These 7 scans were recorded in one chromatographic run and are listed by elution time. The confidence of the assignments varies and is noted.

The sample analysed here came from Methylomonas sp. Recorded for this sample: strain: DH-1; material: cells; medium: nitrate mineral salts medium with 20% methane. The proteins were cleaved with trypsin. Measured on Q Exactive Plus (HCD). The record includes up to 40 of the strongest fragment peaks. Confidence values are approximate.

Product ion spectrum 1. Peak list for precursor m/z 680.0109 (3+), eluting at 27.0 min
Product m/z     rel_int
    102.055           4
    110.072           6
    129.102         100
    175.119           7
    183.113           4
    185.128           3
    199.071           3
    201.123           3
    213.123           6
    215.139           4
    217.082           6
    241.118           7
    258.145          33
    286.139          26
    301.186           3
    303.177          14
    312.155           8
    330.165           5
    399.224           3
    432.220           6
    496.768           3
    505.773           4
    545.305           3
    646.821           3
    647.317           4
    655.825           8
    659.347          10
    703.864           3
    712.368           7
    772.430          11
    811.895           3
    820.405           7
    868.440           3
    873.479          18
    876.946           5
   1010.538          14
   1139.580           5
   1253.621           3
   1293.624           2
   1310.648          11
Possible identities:
* (cam)-VELSEIGNEHTLNIEQR	possible
* VE(cam)LSEIGNEHTLNIEQR	unlikely
The fragments leave the site open.
Observed mass: 2037.011 Da
Peaks accounted for (first sequence):
a1: 129.102
a2: 258.145
b2: 286.139
y7: 873.479
y2: 303.177
y8: 1010.538
y11: 1310.648
y6: 772.430
y5: 659.347
y11^2: 655.825
internal ELS-18: 312.155
y1: 175.119
y14^2: 820.405
y12^2: 712.368
internal SE: 217.082
Imm-H: 110.072
y3: 432.220
internal ELS: 330.165
y15^2: 876.946
y9: 1139.580
internal TL: 215.139
Imm-E: 102.055
y8^2: 505.773
y11-17^2: 647.317
internal LS-18: 183.113
y4: 545.305
y14-17^2: 811.895
y11-18^2: 646.821
y8-18^2: 496.768
b3: 399.224
internal LS: 201.123
internal SE-18: 199.071
y10: 1253.621
y11-17: 1293.624

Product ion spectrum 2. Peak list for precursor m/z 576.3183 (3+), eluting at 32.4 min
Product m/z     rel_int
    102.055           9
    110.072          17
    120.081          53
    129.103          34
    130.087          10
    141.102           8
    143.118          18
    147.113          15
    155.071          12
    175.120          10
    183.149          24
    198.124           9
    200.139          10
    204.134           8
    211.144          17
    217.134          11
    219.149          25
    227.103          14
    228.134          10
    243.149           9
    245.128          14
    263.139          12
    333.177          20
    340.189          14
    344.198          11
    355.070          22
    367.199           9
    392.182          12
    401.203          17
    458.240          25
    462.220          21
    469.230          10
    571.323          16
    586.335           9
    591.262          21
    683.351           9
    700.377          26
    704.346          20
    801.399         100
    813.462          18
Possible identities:
* (cam)-GKPFVNLLPLEEGEK	likely
Observed mass: 1725.933 Da
Peaks accounted for:
y7: 801.399
Imm-F: 120.081
y1-18: 129.103
b6: 700.377
internal PFVN: 458.240
internal LP-28: 183.149
y4: 462.220
y5: 591.262
y6: 704.346
y3: 333.177
b7: 813.462
internal LP: 211.144
y7^2: 401.203
internal PFVNL: 571.323
y1: 147.113
internal PF: 245.128
internal PLE: 340.189
internal PF-28: 217.134
internal PFV: 344.198
internal NL-28: 200.139
internal PLEE: 469.230
y1-17: 130.087
internal NL: 228.134
b6-17: 683.351
b5: 586.335
Imm-E: 102.055

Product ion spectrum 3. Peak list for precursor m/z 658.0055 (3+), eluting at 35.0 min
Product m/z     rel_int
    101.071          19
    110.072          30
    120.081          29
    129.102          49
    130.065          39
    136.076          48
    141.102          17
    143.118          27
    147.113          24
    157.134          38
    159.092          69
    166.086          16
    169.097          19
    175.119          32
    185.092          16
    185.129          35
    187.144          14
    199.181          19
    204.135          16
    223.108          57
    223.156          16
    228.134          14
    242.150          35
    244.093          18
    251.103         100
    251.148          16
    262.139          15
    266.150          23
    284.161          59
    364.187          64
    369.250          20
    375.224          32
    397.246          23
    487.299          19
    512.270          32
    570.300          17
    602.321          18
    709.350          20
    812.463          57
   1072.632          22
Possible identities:
* HIVTEEYWTPLDIQAR with an M+1 precursor	probable
Monoisotopic mass: 1969.9898 Da
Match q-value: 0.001
Observed mass: 1970.995 Da (M+1 peak)
Peaks accounted for:
Imm-W: 159.092
y7: 812.463
Imm-Y: 136.076
y1: 175.119
Imm-H: 110.072
b6: 709.350
y4: 487.299
Imm-Q: 101.071
y5: 602.321
b2: 251.148
a2: 223.156

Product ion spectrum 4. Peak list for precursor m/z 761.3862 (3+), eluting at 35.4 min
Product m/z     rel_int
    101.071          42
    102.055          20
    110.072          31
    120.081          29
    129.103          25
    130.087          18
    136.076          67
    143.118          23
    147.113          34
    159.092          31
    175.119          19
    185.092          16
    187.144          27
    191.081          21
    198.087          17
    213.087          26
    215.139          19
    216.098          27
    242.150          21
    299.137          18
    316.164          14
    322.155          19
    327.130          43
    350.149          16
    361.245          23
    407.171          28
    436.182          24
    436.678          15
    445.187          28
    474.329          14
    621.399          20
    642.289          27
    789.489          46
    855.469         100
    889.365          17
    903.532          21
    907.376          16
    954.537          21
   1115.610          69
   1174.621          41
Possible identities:
* QSEYTNTTLQPDNPAFITLK with an M+1 precursor	probable
Monoisotopic mass: 2280.1274 Da
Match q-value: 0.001
Observed mass: 2281.137 Da (M+1 peak)
Peaks accounted for:
y10: 1115.610
Imm-Y: 136.076
y7: 789.489
b3-18: 327.130
a1: 101.071
y1: 147.113
Imm-F: 120.081
internal PDNPAF: 642.289
internal TL-28: 187.144
b2: 216.098
internal PD: 213.087
y1-18: 129.103
y3: 361.245
internal LQ: 242.150
y8: 903.532
y5: 621.399
Imm-E: 102.055
internal TL: 215.139
y1-17: 130.087
b2-18: 198.087
b8-18: 907.376
internal PD-28: 185.092
y4: 474.329
internal PAF: 316.164

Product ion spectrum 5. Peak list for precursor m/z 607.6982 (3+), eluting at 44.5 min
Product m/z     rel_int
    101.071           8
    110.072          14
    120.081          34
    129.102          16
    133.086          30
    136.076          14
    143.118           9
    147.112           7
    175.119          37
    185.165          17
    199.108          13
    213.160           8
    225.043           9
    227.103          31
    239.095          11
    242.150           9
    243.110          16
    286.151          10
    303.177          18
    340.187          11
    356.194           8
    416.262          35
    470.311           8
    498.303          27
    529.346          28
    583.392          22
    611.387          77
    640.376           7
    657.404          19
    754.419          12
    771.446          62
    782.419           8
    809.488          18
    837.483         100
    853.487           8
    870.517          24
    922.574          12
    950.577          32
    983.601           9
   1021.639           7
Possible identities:
* REVLLPELVNQILQR with an M+1 precursor	confident
Monoisotopic mass: 1819.0680 Da
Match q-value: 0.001
Observed mass: 1820.073 Da (M+1 peak)
Peaks accounted for:
b7: 837.483
b5: 611.387
y6: 771.446
y1: 175.119
y3: 416.262
internal PE: 227.103
y4: 529.346
b4: 498.303
y7: 870.517
a5: 583.392
y5: 657.404
y2: 303.177
a7: 809.488
internal VL-28: 185.165
internal NQ: 243.110
internal PE-28: 199.108
y6-17: 754.419
internal LPE: 340.187
b2: 286.151
y8: 983.601
internal QI: 242.150
Imm-Q: 101.071
y7-17: 853.487
internal VL: 213.160
a4: 470.311
internal NQI: 356.194
y5-17: 640.376

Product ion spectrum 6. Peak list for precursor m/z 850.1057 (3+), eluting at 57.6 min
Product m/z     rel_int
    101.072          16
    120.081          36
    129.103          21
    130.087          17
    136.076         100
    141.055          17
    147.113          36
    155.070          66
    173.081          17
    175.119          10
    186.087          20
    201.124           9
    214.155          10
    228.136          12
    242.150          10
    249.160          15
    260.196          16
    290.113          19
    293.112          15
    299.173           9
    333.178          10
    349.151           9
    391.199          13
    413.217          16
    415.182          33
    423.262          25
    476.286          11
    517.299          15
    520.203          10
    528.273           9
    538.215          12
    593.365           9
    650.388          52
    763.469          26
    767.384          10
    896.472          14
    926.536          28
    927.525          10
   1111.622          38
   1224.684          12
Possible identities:
* GSYETPTTDIGSLLGQYLGGIYIK with an M+2 precursor	probable
Monoisotopic mass: 2545.2952 Da
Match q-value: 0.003
Observed mass: 2547.295 Da (M+2 peak)
Peaks accounted for:
Imm-Y: 136.076
y6: 650.388
y10: 1111.622
y1: 147.113
internal PTTD: 415.182
y8: 926.536
y7: 763.469
y3: 423.262
y1-18: 129.103
internal GQ: 186.087
b3-18: 290.113
y1-17: 130.087
Imm-Q: 101.072
y2: 260.196
internal YE: 293.112
internal YLGG: 391.199
internal LGG: 228.136
b5: 538.215
y11: 1224.684
b5-18: 520.203
internal LGQ: 299.173
internal GQY: 349.151
y5: 593.365
internal SL: 201.124

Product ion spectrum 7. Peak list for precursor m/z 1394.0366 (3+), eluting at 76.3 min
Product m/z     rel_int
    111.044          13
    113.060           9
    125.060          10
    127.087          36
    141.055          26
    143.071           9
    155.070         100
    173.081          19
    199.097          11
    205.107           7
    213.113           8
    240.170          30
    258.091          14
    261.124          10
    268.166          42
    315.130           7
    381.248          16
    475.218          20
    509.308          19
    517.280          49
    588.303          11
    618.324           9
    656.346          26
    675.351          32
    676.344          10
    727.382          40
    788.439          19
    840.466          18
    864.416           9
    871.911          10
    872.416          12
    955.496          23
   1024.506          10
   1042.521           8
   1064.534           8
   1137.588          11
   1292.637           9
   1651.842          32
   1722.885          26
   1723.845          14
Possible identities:
* PLIQM(ox)ALDSLDFNQTVELADKVAPYVDIFEIGTPC(cam)IK	possible
Observed mass: 4179.088 Da
Peaks accounted for:
y4: 517.280
internal VAP: 268.166
y14: 1651.842
y6: 675.351
y15: 1722.885
internal PYVD: 475.218
y7: 788.439
internal PYVDI: 588.303
y18-17^2: 1024.506
y5: 618.324
y11: 1292.637
y9: 1064.534